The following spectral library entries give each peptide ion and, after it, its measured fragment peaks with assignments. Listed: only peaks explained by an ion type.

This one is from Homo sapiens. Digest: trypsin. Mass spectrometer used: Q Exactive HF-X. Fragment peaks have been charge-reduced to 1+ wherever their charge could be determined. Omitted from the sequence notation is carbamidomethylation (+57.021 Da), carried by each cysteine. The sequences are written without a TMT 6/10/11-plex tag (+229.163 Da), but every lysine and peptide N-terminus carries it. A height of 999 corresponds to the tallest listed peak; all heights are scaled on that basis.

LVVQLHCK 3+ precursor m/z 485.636
101.071  110 = Q immonium
110.072  699 = H immonium
230.171  999 = intact tag
315.260  168 = a1
343.255  549 = b1
376.277  295 = y1
442.324  394 = b2
536.308  488 = y2
541.393  333 = b3
641.456  46 = a4
669.452  325 = b4
673.367  284 = y3
782.538  77 = b5
786.453  54 = y4
1454.894  39 = parent
Conf.: near certain

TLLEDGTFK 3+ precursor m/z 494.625
102.055  135 = E immonium
120.081  220 = F immonium
230.171  999 = intact tag
331.218  139 = b1
376.276  573 = y1
416.308  46 = a2
426.290  25 = b2-H2O
444.302  284 = b2
523.345  201 = y2
529.393  27 = a3
557.387  182 = b3
663.405  46 = y4-H2O
686.431  55 = b4
801.456  53 = b5
858.480  25 = b6
Conf.: near certain

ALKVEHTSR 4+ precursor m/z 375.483
102.055  200 = E immonium
110.072  878 = H immonium
158.093  52 = y1-NH3
175.119  162 = y1
230.171  999 = intact tag
262.152  46 = y2
301.208  94 = b1
363.200  167 = y3
386.279  189 = b3²⁺
414.293  34 = b2
500.259  101 = y4
743.556  131 = a3
Conf.: near certain